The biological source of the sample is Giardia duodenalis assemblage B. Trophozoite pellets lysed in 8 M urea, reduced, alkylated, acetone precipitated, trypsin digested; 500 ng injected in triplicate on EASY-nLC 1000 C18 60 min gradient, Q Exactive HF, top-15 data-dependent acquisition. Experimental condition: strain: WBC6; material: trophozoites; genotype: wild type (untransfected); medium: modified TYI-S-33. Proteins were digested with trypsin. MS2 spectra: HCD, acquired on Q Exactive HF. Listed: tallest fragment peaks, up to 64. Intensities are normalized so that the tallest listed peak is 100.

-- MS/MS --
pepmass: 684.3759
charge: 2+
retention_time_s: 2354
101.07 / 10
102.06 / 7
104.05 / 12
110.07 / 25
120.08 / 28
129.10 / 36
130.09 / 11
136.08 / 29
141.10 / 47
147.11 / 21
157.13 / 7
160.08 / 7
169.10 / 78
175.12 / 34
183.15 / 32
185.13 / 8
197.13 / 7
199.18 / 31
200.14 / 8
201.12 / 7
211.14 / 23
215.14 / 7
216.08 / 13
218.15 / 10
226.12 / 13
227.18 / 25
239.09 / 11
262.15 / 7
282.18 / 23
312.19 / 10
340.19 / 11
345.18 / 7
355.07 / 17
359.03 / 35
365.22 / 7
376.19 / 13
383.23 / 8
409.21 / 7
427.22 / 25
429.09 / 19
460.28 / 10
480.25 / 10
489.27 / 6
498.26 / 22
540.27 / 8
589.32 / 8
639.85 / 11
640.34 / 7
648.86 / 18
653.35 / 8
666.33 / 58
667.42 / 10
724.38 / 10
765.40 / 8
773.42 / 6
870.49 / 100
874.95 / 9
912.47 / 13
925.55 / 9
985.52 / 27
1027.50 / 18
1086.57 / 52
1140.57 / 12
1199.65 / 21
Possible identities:
1) APLTDPALEELAK	confident
PTMs: none
Formula: C61H102N14O21
Calculated monoisotopic mass: 1366.7344 Da
Annotated peaks: 102.06 (imm E), 129.10 (y1-H2O), 130.09 (y1-NH3), 141.10 (a2), 147.11 (y1), 157.13 (int. AL-CO), 169.10 (b2), 183.15 (int. PL-CO), 185.13 (int. AL), 197.13 (int. LT-H2O), 200.14 (y2-H2O), 201.12 (y2-NH3), 211.14 (int. PL), 215.14 (int. LT), 218.15 (y2), 282.18 (b3), 312.19 (int. PLT), 365.22 (b4-H2O), 383.23 (b4), 427.22 (int. PLTD), 460.28 (y4), 480.25 (b5-H2O), 498.26 (b5), 540.27 (int. PALEE), 589.32 (y5), 639.85 (y12-H2O^2), 648.86 (y12^2), 653.35 (int. PALEEL), 870.49 (y8), 985.52 (y9), 1086.57 (y10), 1199.65 (y11)